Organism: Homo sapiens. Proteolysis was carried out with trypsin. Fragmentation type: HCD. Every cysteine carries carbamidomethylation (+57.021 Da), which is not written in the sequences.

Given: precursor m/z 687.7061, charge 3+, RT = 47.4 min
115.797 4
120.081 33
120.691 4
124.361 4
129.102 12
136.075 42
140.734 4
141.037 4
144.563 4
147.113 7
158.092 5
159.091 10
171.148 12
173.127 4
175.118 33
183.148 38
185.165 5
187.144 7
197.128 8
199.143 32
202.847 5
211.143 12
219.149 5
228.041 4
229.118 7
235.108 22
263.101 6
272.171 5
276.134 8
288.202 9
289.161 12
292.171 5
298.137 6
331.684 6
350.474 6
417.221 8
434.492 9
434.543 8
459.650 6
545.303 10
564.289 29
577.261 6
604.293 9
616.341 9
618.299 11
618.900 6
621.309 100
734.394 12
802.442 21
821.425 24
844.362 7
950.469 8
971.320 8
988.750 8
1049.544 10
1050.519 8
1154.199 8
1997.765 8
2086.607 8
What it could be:
1. VVVFQTQPIVESLGFQGGR 99%
PTMs: none; Backbone bonds with an ion: 11 of 18; Protein's organism: Homo sapiens; Measured neutral mass: 2060.096 Da; Residues whose order the peaks leave open: V3-Q7, P8-I9
Fragment matches: imm. F = 120.081 | y1-17 = 158.092 | a2 = 171.148 | y1 = 175.118 | internal PI-28 = 183.148 | b2 = 199.143 | internal PI = 211.143 | internal VE = 229.118 | internal FQ = 276.134 | y3 = 289.161 | y4 = 417.221 | y5 = 564.289 | y6 = 621.309 | y7 = 734.394 | b7 = 802.442 | y8 = 821.425 | y9 = 950.469 | y10 = 1049.544